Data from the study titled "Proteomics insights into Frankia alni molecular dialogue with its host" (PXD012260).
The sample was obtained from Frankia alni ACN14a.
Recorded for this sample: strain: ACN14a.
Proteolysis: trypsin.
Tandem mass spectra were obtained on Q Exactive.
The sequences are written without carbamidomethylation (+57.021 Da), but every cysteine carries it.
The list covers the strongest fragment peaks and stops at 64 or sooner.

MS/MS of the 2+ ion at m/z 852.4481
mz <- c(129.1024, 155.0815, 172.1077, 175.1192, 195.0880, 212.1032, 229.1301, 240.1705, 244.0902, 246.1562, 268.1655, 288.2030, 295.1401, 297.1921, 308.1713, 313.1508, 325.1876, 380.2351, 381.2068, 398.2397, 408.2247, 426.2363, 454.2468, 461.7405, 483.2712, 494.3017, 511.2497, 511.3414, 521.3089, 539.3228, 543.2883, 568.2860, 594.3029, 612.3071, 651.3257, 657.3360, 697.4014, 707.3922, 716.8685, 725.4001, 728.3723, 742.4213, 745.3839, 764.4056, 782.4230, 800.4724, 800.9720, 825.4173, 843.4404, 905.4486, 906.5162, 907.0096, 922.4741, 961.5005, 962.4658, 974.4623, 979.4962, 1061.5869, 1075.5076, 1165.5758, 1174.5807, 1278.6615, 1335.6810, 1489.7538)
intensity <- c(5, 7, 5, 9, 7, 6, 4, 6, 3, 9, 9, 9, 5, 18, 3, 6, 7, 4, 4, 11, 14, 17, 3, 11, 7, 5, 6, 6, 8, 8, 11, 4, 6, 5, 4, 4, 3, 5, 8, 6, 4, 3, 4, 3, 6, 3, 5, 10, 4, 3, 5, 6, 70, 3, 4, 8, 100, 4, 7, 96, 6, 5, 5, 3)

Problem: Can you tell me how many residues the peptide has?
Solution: 17 residues.

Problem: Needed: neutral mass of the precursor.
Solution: From (m/z − 1.00728) × 2 we get 1702.882 Da.

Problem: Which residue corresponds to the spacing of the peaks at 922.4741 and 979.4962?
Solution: gap=57.0221; residue=glycine (G); residue mass=57.0215

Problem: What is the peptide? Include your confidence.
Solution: ITGPGIWGPPANPAEAR (confidence 99%)

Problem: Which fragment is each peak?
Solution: internal-GP at 155.08, y1 at 175.12, internal-NP at 212.10, y2-NH3 at 229.13, y2 at 246.16, internal-PGI at 268.17, internal-TGPG at 313.15, internal-GPGI at 325.19, a5 at 398.24, b5-H2O at 408.22, b5 at 426.24, internal-PGIW at 454.25, y9²⁺ at 461.74, b6-H2O at 521.31, b6 at 539.32, y5 at 543.29, y6 at 657.34, a7 at 697.40, b7-H2O at 707.39, y14²⁺ at 716.87, b7 at 725.40, y7 at 728.37, y15²⁺ at 745.38, b8-H2O at 764.41, b8 at 782.42, y8 at 825.42, prec-H2O²⁺ at 843.44, y9-NH3 at 905.45, y9 at 922.47, y10-NH3 at 962.47, y10 at 979.50, y11 at 1165.58, y12 at 1278.66, y13 at 1335.68, y15 at 1489.75

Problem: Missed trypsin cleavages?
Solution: Missed sites: 0.

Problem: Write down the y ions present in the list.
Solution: y1, y2, y5, y6, y7, y8, y9, y10, y11, y12, y13, y14 and y15.

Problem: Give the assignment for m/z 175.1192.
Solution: The annotation at m/z 175.1192 is y1, which stands for the last residue (R), charge 1+.

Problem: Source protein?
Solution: Oxidoreductase, NAD(P)-binding domain (FRAAL1839, Q0RPP1), residues 42 to 58.